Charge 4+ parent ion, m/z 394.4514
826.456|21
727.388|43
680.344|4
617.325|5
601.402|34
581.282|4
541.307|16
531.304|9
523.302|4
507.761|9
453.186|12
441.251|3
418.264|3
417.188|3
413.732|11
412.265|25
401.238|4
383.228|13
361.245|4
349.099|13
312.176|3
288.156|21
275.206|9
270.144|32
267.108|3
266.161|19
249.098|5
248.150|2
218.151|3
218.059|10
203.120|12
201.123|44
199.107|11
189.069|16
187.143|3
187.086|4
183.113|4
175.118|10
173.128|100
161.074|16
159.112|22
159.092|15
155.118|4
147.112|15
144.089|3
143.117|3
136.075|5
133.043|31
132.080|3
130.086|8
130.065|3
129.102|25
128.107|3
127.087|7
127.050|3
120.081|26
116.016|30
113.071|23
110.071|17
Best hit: SLSLC[+57.0215]GMVWEHKK 99%
Modified residues: carbamidomethylation on C5
Calculated monoisotopic mass: 1573.7745 Da
Mass error: +1.3 ppm
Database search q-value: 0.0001
Stretches of unproven order: S1-L2, G6-M7
Peak labels: 147.112 [y1], 275.206 [y2], 412.265 [y3], 541.307 [y4], 727.388 [y5], 826.456 [y6], 413.732 [y6^2], 507.761 [y8^2], 201.123 [b2], 288.156 [b3], 401.238 [b4], 129.102 [y1-H2O], 130.086 [y1-NH3], 523.302 [y4-H2O], 183.113 [b2-H2O], 270.144 [b3-H2O], 383.228 [b4-H2O], 173.128 [a2], 161.074 [int GM-CO], 189.069 [int GM], 218.059 [int C[+57.0215]G], 249.098 [int EH-H2O], 266.161 [int HK], 267.108 [int EH], 349.099 [int C[+57.0215]GM], 453.186 [int WEH], 581.282 [int WEHK], 110.071 [Imm-H], 133.043 [Imm-C(cam)], 159.092 [Imm-W]

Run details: The protease here was trypsin. Instrument of acquisition: Q Exactive Plus.